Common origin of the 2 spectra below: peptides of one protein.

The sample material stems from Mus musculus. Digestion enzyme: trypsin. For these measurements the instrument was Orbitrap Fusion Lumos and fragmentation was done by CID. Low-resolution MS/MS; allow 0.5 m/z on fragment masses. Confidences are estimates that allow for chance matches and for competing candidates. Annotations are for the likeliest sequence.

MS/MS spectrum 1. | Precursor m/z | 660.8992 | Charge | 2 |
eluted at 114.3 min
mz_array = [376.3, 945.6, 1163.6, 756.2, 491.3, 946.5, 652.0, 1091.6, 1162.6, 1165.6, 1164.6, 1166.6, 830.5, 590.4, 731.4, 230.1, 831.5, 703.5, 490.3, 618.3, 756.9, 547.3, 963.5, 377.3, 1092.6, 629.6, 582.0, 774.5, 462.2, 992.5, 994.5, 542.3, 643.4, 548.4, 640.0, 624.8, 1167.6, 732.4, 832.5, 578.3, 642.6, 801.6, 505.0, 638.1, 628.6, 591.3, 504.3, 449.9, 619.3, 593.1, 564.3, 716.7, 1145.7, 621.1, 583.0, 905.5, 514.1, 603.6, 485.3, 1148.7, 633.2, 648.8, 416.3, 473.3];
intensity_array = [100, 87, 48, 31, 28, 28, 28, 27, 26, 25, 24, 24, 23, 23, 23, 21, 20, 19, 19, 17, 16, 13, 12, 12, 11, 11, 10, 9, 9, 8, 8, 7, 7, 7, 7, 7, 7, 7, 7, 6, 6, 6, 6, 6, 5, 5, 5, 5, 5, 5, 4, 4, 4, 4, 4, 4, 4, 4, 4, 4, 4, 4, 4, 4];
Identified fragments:
376.3  y1
377.3  y1 isotope
416.3  y6^2
462.2  a2
490.3  b2
491.3  y2
547.3  b3
590.4  y3
591.3  y3 isotope
618.3  b4
619.3  b4 isotope
652.0  parent-18^2
703.5  y4
731.4  b5
732.4  b5 isotope
774.5  y5
830.5  b6
945.6  b7
946.5  b7 isotope
994.5  y7
Proposed sequence: (+229.16)-PYGALVDK(+229.16) [0.99]

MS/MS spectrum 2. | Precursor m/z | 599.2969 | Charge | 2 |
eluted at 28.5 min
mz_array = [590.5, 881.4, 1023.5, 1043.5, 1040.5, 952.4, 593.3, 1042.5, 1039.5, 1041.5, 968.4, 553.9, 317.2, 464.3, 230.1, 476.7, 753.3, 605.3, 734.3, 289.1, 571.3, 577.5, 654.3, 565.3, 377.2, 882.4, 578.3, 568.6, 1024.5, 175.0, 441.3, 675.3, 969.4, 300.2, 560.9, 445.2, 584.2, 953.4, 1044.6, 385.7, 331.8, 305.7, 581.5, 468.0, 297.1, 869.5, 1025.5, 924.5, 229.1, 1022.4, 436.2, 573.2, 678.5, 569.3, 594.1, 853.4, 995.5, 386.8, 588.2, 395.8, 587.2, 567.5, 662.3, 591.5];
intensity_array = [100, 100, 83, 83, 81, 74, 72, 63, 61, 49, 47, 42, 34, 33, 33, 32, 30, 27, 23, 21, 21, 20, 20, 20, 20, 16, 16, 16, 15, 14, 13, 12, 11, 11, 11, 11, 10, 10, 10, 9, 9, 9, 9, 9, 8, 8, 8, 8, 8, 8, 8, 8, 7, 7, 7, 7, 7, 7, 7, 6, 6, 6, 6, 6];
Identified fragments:
175.0  y1
229.1  y2-17
289.1  a1
300.2  y3-17
317.2  y3 or b1
436.2  a2
441.3  y7^2
445.2  y4
464.3  b2
565.3  a3
587.2  y5-18
588.2  y5-17
590.5  parent-18^2
593.3  b3
594.1  b3 isotope
605.3  y5
734.3  y6
753.3  b4
853.4  a5
881.4  y7
882.4  y7 isotope
924.5  a6
952.4  b6
953.4  b6 isotope
995.5  a7
1023.5  b7
1024.5  b7 isotope
Proposed sequence: (+229.16)-SFEC(+57.02)QAAR [0.99]

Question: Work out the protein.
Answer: Collagen alpha-1(VI) chain (Col6a1, Q04857).

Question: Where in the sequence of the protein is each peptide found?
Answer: PYGALVDK (53-60), SFECQAAR (248-255).

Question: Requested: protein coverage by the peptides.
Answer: The covered part amounts to 16 of 1025 residues (2%).